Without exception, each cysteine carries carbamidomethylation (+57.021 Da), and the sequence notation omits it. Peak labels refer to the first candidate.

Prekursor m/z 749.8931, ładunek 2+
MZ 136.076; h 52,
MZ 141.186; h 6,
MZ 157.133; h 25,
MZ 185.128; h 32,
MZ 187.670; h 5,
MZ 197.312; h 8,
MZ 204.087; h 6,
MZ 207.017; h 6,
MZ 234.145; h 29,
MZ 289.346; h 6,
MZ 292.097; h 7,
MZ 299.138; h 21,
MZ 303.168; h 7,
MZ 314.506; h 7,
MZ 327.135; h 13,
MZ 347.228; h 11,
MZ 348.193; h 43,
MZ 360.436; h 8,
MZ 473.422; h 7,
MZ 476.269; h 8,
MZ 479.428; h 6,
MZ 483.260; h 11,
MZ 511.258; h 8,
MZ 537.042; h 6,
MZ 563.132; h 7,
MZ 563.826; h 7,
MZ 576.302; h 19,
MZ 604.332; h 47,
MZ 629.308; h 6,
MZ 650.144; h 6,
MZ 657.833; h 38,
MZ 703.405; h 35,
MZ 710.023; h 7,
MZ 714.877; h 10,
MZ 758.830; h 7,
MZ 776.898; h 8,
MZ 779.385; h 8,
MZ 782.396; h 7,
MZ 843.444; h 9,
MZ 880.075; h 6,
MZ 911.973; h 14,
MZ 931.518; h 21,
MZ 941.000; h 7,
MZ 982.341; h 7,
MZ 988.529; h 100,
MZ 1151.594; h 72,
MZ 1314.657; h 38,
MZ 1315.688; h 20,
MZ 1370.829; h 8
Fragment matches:
  234.145 y2
  347.228 y3
  476.269 y4
  604.332 y6
  703.405 y7
  931.518 y8
  988.529 y9
  1151.594 y10
  576.302 y10 2+
  1314.657 y11
  657.833 y11 2+
  185.128 b2
  348.193 b3
  511.258 b4
  157.133 a2
  483.260 a4
  299.138 int(YY-CO)
  327.135 int(YY)
  136.076 imm. Y
Call: ALYYGK(succ)VGAEISK
Posterior probability: 99%
PTMs: succinylation on K6
Calculated monoisotopic mass: 1497.7715 Da
Error: +0.1 ppm
Protein's organism: Saccharomyces cerevisiae
Precursor neutral mass: 1497.772 Da

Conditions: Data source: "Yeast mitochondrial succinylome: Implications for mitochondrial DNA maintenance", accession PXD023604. The sample under study is from Saccharomyces cerevisiae. Cleavage enzyme: trypsin. Mass spectrometer LTQ Orbitrap Elite, fragmentation HCD.